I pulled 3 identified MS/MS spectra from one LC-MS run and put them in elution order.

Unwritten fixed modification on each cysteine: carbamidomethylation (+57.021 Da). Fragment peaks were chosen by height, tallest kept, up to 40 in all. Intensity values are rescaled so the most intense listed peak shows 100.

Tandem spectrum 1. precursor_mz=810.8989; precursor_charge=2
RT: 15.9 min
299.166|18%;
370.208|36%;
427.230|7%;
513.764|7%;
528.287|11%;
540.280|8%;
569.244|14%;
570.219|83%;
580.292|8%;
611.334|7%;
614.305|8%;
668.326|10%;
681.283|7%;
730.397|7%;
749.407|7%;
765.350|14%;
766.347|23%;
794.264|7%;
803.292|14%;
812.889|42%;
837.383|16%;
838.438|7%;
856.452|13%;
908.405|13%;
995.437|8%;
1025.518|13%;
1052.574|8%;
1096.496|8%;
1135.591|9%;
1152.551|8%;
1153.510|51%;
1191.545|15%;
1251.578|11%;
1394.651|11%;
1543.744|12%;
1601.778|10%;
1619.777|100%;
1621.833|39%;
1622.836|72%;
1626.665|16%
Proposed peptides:
#1 VQAAVGTSAAPVPSDNH - 0.90
PTMs: none; Protein: Apolipoprotein E (APOE, P02649); Residues: 301-317; Protein's organism: Homo sapiens
Peak annotations:
b_3 299.166
b_4 370.208
y_7 765.350
b_10-H2O 838.438
b_10 856.452
b_12 1052.574
y_13 1251.578

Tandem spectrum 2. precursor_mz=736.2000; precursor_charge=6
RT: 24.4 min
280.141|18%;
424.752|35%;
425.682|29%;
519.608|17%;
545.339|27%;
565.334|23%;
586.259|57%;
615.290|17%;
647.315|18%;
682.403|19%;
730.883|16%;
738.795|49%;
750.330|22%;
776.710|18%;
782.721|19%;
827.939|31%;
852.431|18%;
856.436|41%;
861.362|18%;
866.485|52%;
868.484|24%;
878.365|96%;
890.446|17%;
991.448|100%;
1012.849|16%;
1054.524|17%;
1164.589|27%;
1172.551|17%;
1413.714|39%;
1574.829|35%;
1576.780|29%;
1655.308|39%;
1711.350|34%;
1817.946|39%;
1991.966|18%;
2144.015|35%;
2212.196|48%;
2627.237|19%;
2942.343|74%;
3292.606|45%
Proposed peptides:
#1 ADRDQYELLCLDNTRKPVDEYKDCHLAQVPSHTVVAR - 0.90
PTMs: only the fixed ones; Protein: Serotransferrin (TF, P02787); Residues: 237-273; Protein's organism: Homo sapiens
Peak annotations:
y_5 545.339
b_5 586.259
y_6 682.403
y_8 866.485
b_7 878.365
b_8 991.448
y_14 1574.829
y_29²⁺ 1711.350
y_16 1817.946
b_16 1991.966

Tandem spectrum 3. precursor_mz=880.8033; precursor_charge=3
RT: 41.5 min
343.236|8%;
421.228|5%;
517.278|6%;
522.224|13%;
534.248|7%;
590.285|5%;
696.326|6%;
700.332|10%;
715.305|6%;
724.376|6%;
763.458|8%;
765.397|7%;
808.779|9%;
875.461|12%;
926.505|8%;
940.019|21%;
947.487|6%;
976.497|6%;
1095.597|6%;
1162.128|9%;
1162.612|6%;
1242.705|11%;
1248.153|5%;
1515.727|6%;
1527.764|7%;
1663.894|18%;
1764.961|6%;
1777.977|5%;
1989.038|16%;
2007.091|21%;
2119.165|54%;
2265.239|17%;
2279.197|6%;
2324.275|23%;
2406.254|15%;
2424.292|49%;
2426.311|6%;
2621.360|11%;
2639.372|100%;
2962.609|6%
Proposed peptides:
#1 TDTGFLQTLGHNLFGIYQKYPVK - 0.90
PTMs: none; Protein: Intelectin-1 (ITLN1, Q8WWA0); Residues: 171-193; Protein's organism: Homo sapiens
Peak annotations:
y_3 343.236
internal-QKYP 517.278
b_5 522.224
y_21³⁺ 808.779
y_20²⁺ 1162.128
y_10 1242.705
b_14-H2O 1527.764
y_14 1663.894
y_17-NH3 1989.038
y_18 2119.165
y_21-H2O 2406.254
y_21 2424.292

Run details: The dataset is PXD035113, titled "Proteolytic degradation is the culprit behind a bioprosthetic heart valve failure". In terms of species, the sample is from Homo sapiens. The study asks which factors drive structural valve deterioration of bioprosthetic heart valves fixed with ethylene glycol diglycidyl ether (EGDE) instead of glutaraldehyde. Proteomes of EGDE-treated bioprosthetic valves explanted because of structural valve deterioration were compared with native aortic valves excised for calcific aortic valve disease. Proteolysis was carried out with trypsin. The mass spectrometer used for acquisition was maXis.